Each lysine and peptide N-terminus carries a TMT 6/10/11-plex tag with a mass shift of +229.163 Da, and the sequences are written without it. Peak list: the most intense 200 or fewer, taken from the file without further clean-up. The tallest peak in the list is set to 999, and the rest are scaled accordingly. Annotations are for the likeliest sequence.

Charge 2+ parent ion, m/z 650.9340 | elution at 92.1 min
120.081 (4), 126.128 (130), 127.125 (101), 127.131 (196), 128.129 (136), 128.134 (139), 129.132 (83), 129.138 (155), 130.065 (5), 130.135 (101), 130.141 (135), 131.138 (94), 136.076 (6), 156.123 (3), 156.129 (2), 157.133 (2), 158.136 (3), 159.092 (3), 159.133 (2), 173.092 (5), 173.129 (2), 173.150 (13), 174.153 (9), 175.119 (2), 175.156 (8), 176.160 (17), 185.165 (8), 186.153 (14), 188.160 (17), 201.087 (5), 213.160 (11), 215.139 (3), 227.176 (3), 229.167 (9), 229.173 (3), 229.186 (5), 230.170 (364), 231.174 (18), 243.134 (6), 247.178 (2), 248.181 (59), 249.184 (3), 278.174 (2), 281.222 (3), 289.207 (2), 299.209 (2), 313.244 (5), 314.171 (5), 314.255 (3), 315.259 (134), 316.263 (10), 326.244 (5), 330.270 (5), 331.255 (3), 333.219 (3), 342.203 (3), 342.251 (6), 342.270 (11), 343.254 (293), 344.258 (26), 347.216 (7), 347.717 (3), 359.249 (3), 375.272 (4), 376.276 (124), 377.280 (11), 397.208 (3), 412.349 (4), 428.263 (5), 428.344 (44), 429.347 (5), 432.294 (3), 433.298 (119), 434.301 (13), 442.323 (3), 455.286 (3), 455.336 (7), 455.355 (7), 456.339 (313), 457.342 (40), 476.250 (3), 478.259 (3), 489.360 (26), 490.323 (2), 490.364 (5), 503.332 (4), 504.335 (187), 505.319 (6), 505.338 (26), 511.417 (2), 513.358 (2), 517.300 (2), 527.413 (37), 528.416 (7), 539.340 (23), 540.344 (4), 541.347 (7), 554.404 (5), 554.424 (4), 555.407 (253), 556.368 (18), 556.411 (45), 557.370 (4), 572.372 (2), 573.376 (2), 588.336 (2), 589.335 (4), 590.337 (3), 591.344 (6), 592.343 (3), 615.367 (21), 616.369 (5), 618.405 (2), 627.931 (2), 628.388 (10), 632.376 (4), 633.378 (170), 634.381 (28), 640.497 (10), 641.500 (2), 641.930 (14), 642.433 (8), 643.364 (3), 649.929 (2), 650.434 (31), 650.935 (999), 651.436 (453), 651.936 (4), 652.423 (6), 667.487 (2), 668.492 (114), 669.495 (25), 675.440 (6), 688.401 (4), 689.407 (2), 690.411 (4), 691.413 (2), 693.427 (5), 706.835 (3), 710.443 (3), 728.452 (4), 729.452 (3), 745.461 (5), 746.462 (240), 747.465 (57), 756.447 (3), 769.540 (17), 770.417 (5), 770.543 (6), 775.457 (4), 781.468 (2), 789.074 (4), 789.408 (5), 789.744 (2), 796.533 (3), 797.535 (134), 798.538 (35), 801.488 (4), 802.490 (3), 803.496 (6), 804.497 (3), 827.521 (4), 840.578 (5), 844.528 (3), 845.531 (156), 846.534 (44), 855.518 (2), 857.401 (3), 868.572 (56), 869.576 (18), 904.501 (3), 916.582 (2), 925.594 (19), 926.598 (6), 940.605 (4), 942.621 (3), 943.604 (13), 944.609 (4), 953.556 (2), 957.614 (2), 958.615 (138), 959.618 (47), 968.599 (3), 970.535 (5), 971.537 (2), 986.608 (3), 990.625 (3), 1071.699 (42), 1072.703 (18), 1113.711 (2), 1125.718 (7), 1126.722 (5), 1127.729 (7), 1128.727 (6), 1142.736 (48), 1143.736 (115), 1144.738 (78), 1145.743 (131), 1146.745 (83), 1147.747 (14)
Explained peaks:
376.276 → y(1) +K
433.298 → y(2) +G
504.335 → y(3) +A
633.378 → y(4) +E
746.462 → y(5) +L
845.531 → y(6) +V
958.615 → y(7) +L
343.254 → b(1) +L
456.339 → b(2) +L
555.407 → b(3) +V
668.492 → b(4) +L
797.535 → b(5) +E
868.572 → b(6) +A
925.594 → b(7) +G
359.249 → y(1)-NH3
615.367 → y(4)-H2O
728.452 → y(5)-H2O
827.521 → y(6)-H2O
940.605 → y(7)-H2O
315.259 → a(1)
428.344 → a(2)
527.413 → a(3)
640.497 → a(4)
769.540 → a(5)
840.578 → a(6)
641.930 → p-H2O²⁺
650.935 → p²⁺
173.092 → int(EA-CO)
185.165 → int(LV-CO)
201.087 → int(EA)
213.160 → int(LV)
215.139 → int(LE-CO)
243.134 → int(LE)
314.171 → int(LEA)
326.244 → int(LVL)
342.203 → int(VLE)
455.286 → int(LVLE)
230.170 → cleaved tag
126.128 → reporter ion
127.125 → reporter ion
127.131 → reporter ion
128.129 → reporter ion
128.134 → reporter ion
129.132 → reporter ion
129.138 → reporter ion
130.135 → reporter ion
130.141 → reporter ion
131.138 → reporter ion
231.174 → cleaved tag iso1
316.263 → a(1) iso1
344.258 → b(1) iso1
377.280 → y(1) iso1
429.347 → a(2) iso1
434.301 → y(2) iso1
457.342 → b(2) iso1
505.338 → y(3) iso1
528.416 → a(3) iso1
556.411 → b(3) iso1
616.369 → y(4)-H2O iso1
634.381 → y(4) iso1
641.500 → a(4) iso1
642.433 → p-H2O²⁺ iso1
651.436 → p²⁺ iso1
651.936 → p²⁺ iso2
669.495 → b(4) iso1
729.452 → y(5)-H2O iso1
747.465 → y(5) iso1
770.543 → a(5) iso1
798.538 → b(5) iso1
846.534 → y(6) iso1
869.576 → b(6) iso1
926.598 → b(7) iso1
959.618 → y(7) iso1
Likeliest peptide: LLVLEAGK
Posterior probability: 0.99
Also possible: -
Modified residues: only the fixed ones | Molecular formula: C55[13C]8H111N11[15N]2O15 | Calculated mass: 1299.8532 Da | Precursor mass error: +0.2 ppm | Intensity explained: 84% | Backbone bonds with an ion: 7 of 7 | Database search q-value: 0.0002 | Protein match: HL01515p (Dmel\CG5973, Q9VM11) | Protein's organism: Drosophila melanogaster | Measured neutral mass: 1299.853 Da | Residues whose order the peaks leave open: none

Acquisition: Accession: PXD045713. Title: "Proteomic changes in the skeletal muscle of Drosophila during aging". Sample organism: Drosophila melanogaster. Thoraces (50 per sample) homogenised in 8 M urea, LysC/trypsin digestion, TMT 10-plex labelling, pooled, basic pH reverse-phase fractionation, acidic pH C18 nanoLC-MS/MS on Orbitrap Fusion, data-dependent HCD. Experimental condition: run type: fraction series; strain: w1118; material: thorax (skeletal muscle), male; mixed conditions: age 1 week and 8 weeks; fraction: 12. Cleavage enzyme: trypsin. The fragmentation method was HCD, and the measurements were made on Orbitrap Fusion.